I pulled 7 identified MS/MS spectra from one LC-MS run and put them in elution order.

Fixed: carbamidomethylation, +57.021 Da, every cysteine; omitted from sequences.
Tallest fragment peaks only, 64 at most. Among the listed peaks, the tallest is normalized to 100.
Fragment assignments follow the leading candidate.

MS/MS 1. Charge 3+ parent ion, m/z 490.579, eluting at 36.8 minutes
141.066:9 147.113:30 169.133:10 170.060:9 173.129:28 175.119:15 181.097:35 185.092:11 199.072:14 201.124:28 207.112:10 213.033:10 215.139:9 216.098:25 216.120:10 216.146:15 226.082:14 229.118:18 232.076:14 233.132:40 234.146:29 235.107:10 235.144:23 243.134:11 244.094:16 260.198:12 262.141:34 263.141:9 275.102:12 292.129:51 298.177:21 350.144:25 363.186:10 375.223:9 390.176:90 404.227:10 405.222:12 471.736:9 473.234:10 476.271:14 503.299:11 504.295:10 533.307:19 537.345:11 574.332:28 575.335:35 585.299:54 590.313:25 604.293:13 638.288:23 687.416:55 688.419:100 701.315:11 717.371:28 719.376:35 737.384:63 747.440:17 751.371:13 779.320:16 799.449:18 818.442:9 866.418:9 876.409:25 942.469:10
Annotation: 147.113 [y1], 234.146 [y2], 235.107 [y4-NH3++], 471.736 [y8++], 701.315 [y6], 942.469 [y8]
Best match: ADLEVLQSQHDSK, probability 90%
PTMs: none | Calculated mass: 1468.7158 Da | Residues whose order the peaks leave open: A1-V5, L6-Q7, S8-D11

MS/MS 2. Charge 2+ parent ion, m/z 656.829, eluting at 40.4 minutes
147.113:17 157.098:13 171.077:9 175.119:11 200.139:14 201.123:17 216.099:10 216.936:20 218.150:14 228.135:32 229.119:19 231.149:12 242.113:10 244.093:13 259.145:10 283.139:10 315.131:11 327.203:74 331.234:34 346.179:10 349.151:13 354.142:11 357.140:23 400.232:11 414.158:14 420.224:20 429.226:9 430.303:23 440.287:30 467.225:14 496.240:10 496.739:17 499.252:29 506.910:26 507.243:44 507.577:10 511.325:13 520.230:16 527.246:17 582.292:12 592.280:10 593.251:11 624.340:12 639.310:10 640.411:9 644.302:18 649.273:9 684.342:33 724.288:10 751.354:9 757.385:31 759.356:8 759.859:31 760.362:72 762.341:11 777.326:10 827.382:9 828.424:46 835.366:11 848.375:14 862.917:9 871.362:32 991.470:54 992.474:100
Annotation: 175.119 [y1], 354.142 [b4-H2O], 400.232 [y3], 467.225 [b5-H2O], 644.302 [y5], 757.385 [y6], 828.424 [y7]
Best match: EGANLALEDQPR, probability 90%
PTMs: none | Calculated mass: 1311.6419 Da | Residues whose order the peaks leave open: E1-L5, E8-D9, Q10-P11
Looks chimeric with: NEAIQAAHDAVAQEGQCR/3 at m/z 656.64, with 244.093 [b2], 315.131 [b3], 520.230 [y4], 649.273 [y5], 848.375 [y7]

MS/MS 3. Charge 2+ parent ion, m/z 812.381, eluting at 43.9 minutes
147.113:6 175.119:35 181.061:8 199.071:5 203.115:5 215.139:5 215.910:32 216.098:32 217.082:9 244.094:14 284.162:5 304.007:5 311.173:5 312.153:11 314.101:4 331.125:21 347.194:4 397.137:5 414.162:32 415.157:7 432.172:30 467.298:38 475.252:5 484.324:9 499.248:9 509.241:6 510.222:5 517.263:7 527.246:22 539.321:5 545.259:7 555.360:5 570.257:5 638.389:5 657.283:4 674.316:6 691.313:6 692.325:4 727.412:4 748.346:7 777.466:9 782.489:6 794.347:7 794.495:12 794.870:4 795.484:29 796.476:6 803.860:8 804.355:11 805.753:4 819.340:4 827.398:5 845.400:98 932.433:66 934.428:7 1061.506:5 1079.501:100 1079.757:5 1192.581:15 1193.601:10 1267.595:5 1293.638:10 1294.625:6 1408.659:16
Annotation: 147.113 [y1], 199.071 [b2-NH3], 215.139 [int. TI], 216.098 [b2], 217.082 [int. DT], 244.094 [int. QD], 314.101 [b3-NH3], 331.125 [b3], 347.194 [y3], 414.162 [b4-H2O], 432.172 [b4], 475.252 [y4], 517.263 [a5], 527.246 [b5-H2O], 545.259 [b5], 674.316 [b6-H2O], 692.325 [b6], 748.346 [y7], 803.860 [parent-NH3++], 804.355 [parent-NH3++ isotope], 845.400 [y8], 932.433 [y9], 1079.501 [y10], 1192.581 [y11], 1293.638 [y12], 1408.659 [y13]
Best match: SQDTIFSPGSEQAEK, probability 99%
PTMs: none | Calculated mass: 1622.7424 Da | Residues whose order the peaks leave open: S1-Q2, G9-E11, A13-E14

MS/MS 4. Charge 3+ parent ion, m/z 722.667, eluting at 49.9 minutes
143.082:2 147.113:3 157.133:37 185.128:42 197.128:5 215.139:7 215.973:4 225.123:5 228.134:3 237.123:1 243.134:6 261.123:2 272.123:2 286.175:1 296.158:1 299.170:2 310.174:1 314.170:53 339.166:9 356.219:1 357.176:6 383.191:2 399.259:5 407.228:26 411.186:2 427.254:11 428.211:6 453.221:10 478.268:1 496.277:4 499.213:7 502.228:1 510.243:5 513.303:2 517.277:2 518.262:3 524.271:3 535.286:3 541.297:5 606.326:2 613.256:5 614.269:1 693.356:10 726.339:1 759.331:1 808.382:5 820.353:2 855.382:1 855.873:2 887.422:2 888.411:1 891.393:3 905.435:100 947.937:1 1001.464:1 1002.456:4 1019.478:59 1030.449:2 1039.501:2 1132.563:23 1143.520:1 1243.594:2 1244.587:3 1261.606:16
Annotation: 143.082 [b2], 147.113 [y1], 272.123 [b3], 339.166 [y5-NH3++], 820.353 [y13++], 855.873 [y14++], 891.393 [y15++], 947.937 [y16++]
Best match: AAELAATQAEEEEEEDFRK, probability 90%
PTMs: none | Calculated mass: 2164.9760 Da | Residues whose order the peaks leave open: T7-R18
Looks chimeric with: AIEINPDSAQPYK/2 at m/z 723.37, with 185.128 [b2], 310.174 [y2], 314.170 [b3], 407.228 [y3], 427.254 [b4], 535.286 [y4], 541.297 [b5], 606.326 [y5], 693.356 [y6], 808.382 [y7], 905.435 [y8], 1019.478 [y9], 1039.501 [b10], 1132.563 [y10], 1261.606 [y11]

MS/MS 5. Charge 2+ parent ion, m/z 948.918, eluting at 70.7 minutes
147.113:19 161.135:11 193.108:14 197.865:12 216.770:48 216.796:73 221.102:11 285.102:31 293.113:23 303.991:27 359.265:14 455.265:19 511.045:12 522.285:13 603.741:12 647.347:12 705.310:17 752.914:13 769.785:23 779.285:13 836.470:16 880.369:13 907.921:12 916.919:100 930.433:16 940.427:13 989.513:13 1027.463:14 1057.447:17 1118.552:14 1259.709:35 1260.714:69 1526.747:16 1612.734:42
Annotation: 147.113 [y1], 221.102 [b2-CH4SO], 285.102 [b2], 359.265 [y3], 769.785 [b12++], 779.285 [b6], 916.919 [parent-CH4SO++], 989.513 [y8], 1118.552 [y9], 1612.734 [y13]
Best match: HM[+15.9949]SEFMECNLNELVK, probability 90%
PTMs: oxidation on M2 | Calculated mass: 1895.8216 Da | Residues whose order the peaks leave open: H1-M2, S3-M6, C8-E12, L13-V14

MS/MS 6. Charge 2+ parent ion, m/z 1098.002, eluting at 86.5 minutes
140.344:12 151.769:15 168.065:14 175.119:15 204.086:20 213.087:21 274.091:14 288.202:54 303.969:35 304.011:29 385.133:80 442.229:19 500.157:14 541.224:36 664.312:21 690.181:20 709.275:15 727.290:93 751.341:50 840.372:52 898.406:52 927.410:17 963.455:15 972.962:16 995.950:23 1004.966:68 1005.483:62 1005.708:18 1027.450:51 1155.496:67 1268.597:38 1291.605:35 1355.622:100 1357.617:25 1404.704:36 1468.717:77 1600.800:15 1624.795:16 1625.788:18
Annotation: 175.119 [y1], 213.087 [int. DP], 288.202 [y2], 385.133 [int. DPDG], 541.224 [int. PDGDGV], 664.312 [y5], 709.275 [b8-H2O], 727.290 [b8], 751.341 [y6], 840.372 [b9], 898.406 [y7], 927.410 [b10], 963.455 [y8-CH4SO], 972.962 [y18-CH4SO++], 995.950 [y18-H2O++], 1004.966 [y18++], 1027.450 [y8], 1155.496 [y9], 1268.597 [y10], 1355.622 [y11], 1404.704 [y12-CH4SO], 1468.717 [y12], 1624.795 [y14], 1625.788 [y14 isotope]
Best match: ADPDGDGVLSLQEFSNM[+15.9949]DLR, probability 99%
PTMs: oxidation on M17 | Calculated mass: 2193.9848 Da | Residues whose order the peaks leave open: A1-D2, P3-D6, G7-V8, N16-D18

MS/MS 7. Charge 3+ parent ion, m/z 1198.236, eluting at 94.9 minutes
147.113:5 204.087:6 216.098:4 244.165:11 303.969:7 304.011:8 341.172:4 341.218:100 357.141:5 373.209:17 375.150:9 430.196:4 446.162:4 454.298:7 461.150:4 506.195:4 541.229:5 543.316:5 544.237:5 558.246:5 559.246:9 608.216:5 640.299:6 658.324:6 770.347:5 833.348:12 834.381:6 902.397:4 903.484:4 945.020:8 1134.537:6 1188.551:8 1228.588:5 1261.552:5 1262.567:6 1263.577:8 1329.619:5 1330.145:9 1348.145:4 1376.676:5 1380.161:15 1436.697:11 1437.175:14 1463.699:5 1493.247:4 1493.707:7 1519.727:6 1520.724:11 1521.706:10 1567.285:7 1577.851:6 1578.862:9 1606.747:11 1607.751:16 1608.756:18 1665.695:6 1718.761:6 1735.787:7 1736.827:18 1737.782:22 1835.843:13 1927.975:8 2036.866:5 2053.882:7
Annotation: 147.113 [y1], 373.209 [y3], 461.150 [b5], 543.316 [y5], 608.216 [b6], 770.347 [y7-NH3], 833.348 [y14++], 834.381 [b8], 902.397 [y8], 1228.588 [y21++], 1329.619 [y23++], 1380.161 [y24++], 1436.697 [y25++], 1493.247 [y26++], 1665.695 [y14], 1927.975 [b18]
Best match: CGDGAFLLTTTPRPVIVEPM[+15.9949]EQFDDEDGLPEK, probability 90%
PTMs: oxidation on M20 | Calculated mass: 3591.6749 Da | Residues whose order the peaks leave open: C1-A5, P12-E18, P19-D24, D25-D27, G28-L29, P30-E31

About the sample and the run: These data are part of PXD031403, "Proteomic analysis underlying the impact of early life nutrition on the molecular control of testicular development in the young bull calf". The sample material stems from Bos taurus. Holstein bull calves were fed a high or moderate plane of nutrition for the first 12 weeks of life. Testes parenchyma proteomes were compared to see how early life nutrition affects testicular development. Testis tissue homogenized, digested with PreOmics iST kit; label-free DDA on Q Exactive HF-X with M-Class UPLC, C18 column, 85 min gradient. Sample conditions: material: testes parenchyma. Digestion enzyme: trypsin. Fragmentation mode: HCD.